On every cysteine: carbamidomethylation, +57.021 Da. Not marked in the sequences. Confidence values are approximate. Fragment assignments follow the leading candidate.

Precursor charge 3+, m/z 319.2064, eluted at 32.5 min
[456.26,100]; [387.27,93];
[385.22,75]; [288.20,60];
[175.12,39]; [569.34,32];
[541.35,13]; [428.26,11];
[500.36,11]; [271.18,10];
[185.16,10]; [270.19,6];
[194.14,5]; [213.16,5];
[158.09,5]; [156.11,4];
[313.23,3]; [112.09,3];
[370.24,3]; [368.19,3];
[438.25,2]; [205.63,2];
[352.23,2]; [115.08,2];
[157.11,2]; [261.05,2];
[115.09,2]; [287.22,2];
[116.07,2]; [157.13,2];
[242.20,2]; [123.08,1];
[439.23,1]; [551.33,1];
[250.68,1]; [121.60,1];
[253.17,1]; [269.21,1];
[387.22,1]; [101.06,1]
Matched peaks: 175.12 [y1]; 288.20 [y2]; 387.27 [y3]; 194.14 [y3²⁺]; 500.36 [y4]; 250.68 [y4²⁺]; 270.19 [b2]; 385.22 [b3]; 456.26 [b4]; 569.34 [b5]; 157.11 [y1-H2O]; 158.09 [y1-NH3]; 271.18 [y2-NH3]; 370.24 [y3-NH3]; 253.17 [b2-NH3]; 368.19 [b3-NH3]; 438.25 [b4-H2O]; 439.23 [b4-NH3]; 551.33 [b5-H2O]; 242.20 [a2]; 428.26 [a4]; 541.35 [a5]; 185.16 [internal-LV-CO]; 213.16 [internal-LV]; 112.09 [imm. R-NH3]
Candidates:
1. RLDALVLR (confident, 99%)
Modified residues: none
Chemical formula: C42H78N14O11
Theoretical neutral mass: 954.5974 Da
Explained intensity: 94%
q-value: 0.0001
Protein match: Small ribosomal subunit protein uS4 (rpsD, A0A2A2UBY9)
Neutral mass: 954.597 Da

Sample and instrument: The proteins had been digested by trypsin. These are HCD spectra acquired on Orbitrap Exploris 480.